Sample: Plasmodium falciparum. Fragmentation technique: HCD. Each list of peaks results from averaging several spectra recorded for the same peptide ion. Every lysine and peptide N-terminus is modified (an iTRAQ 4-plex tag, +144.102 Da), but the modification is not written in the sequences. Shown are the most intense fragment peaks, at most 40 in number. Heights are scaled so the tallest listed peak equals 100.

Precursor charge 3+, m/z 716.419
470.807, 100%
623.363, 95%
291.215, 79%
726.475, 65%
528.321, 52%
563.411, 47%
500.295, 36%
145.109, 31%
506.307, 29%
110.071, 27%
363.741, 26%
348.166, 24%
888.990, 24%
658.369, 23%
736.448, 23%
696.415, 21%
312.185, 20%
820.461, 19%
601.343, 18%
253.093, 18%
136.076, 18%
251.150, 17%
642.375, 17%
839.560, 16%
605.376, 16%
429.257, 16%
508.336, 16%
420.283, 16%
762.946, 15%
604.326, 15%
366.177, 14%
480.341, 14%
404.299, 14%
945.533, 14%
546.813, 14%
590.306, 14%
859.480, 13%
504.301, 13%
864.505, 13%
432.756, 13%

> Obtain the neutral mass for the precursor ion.
Evaluating 3 × (m/z − 1.00728) gives 2146.235 Da.

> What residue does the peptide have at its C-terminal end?
K, that is, lysine.

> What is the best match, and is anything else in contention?
ILHDIQLDDTIYKK, probability 99%

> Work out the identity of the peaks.
immonium H = 110.071, immonium Y = 136.076, whole tag = 145.109, int(LH) = 251.150, int(HD) = 253.093, y1 = 291.215, b4^2+ = 312.185, y3^2+ = 363.741, int(LHD) = 366.177, y4^2+ = 420.283, b6^2+ = 432.756, y5^2+ = 470.807, a3 = 480.341, b3 = 508.336, y6^2+ = 528.321, b8^2+ = 546.813, y2 = 563.411, b9^2+ = 604.326, b4 = 623.363, y8^2+ = 642.375, y3 = 726.475, b5 = 736.448, y10^2+ = 762.946, y11^2+ = 820.461, y4 = 839.560, b6 = 864.505, y12^2+ = 888.990, y13^2+ = 945.533

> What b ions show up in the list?
b3, b4, b5, b6, b8 and b9.